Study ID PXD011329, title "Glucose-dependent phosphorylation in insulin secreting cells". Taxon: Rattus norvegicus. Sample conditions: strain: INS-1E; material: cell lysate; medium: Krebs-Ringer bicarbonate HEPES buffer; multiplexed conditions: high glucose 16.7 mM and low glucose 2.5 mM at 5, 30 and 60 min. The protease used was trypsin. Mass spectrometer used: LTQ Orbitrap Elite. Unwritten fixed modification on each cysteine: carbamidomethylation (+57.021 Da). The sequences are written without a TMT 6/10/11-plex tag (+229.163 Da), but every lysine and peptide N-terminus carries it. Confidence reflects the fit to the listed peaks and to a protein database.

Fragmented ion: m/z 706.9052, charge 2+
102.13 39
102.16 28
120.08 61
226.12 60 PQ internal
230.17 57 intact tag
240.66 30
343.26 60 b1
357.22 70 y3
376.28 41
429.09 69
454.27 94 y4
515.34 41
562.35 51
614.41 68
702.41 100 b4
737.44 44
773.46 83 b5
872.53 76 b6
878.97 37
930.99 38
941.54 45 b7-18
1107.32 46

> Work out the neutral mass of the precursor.
Take the m/z, subtract 1.00728, multiply what remains by 2, and you get 1411.796 Da.

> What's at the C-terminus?
The residue is leucine or isoleucine (L/I).

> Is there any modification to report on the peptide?
Nope.

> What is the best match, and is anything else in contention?
ILMDAVSPPQI [0.99]

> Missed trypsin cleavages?
Zero.

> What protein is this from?
Immunity-related GTPase family M protein (Irgm, Q6AYC2), residues 401 to 411.

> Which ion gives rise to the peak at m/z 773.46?
m/z 773.46 = b5; the first 5 residues (ILMDA), charge 1+.